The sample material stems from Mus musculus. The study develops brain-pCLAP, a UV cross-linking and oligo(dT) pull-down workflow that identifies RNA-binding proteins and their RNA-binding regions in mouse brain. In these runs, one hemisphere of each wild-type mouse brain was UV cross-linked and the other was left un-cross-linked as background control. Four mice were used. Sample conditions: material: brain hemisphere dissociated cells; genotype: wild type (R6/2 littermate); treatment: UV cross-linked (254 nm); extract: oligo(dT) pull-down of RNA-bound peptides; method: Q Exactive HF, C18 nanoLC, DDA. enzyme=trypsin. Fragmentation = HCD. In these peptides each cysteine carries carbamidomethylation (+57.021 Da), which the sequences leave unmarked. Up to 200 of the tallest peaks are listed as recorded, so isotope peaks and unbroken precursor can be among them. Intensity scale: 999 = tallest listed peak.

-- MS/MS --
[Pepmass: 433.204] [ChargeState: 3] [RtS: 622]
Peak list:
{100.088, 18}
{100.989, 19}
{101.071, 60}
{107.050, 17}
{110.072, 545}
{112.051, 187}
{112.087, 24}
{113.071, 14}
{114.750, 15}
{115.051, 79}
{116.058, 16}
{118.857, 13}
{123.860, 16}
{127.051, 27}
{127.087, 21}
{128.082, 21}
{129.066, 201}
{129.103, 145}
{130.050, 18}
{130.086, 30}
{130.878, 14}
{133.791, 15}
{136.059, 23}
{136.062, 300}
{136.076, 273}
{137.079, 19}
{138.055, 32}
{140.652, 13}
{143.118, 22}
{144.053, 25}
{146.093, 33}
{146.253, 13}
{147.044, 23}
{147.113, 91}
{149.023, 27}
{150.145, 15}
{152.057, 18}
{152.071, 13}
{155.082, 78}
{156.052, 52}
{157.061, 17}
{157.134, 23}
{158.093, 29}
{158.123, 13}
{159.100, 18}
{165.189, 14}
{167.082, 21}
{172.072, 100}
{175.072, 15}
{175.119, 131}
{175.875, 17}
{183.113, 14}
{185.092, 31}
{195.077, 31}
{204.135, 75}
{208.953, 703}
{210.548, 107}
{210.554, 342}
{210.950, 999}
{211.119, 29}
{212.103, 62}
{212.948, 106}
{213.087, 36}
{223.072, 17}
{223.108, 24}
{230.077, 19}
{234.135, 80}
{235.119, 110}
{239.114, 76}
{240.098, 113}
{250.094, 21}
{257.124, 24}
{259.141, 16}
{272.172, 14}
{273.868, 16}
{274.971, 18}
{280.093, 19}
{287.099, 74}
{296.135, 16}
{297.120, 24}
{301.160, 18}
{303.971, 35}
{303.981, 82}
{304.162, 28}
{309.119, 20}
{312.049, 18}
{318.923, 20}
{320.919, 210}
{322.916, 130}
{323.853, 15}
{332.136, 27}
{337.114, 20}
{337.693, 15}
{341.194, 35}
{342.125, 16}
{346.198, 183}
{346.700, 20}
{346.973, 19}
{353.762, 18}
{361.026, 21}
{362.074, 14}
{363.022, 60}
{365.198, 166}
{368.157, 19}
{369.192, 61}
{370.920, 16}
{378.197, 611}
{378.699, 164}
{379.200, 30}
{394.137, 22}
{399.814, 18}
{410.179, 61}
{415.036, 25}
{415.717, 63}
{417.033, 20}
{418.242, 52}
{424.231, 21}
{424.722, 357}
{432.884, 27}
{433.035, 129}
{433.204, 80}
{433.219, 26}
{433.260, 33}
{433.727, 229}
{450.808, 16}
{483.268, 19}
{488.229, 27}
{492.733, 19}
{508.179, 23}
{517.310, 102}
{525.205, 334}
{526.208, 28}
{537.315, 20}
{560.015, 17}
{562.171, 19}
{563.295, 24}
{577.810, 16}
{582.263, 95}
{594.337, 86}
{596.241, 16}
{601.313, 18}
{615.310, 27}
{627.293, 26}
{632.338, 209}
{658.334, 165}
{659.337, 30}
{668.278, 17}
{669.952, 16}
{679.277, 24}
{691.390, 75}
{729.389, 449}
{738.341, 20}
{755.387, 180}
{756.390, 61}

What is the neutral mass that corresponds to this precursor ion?
That works out to 1296.590 Da: (m/z − 1.00728) × 3.

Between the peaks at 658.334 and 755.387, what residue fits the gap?
Subtraction gives 97.053, which matches the residue mass of proline (P) (97.053).

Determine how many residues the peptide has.
Residue count: 13.

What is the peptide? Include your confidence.
QQGGGDPGLM(+15.99)HGK (very strong)

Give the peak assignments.
  378.197 y7^2
  110.072 imm. H
  525.205 b6-18
  346.198 y7-64^2
  755.387 y7
  658.334 y6
  378.699 y7^2 isotope
  129.103 y1-18
  240.098 b2-17
  172.072 int(GGG)
  147.113 y1
  594.337 y6-64
  433.204 precursor^3
  239.114 b2-18
  204.135 y2
  691.390 y7-64
  287.099 int(GGGD)
  410.179 b5-18
  756.390 y7 isotope
  101.071 a1
  341.194 y3
  130.086 y1-17
  659.337 y6 isotope
  379.200 y7^2 2nd isotope
  526.208 b6-18 isotope
  488.229 y4
  297.120 b3-17
  679.277 b8-18
  257.124 b2
  424.231 y4-64
  346.700 y7-64^2 isotope
  537.315 y5-64
  230.077 int(GGD)
  492.733 y10^2
  601.313 y5
  301.160 y5^2
  296.135 b3-18
  342.125 int(M(+15.99)HG)

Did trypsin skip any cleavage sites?
No site was missed.

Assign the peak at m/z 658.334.
The peak at m/z 658.334 belongs to y6, i.e. the last 6 residues (GLMHGK), charge 1+.

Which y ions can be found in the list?
y1, y2, y3, y4, y5, y6, y7 and y10.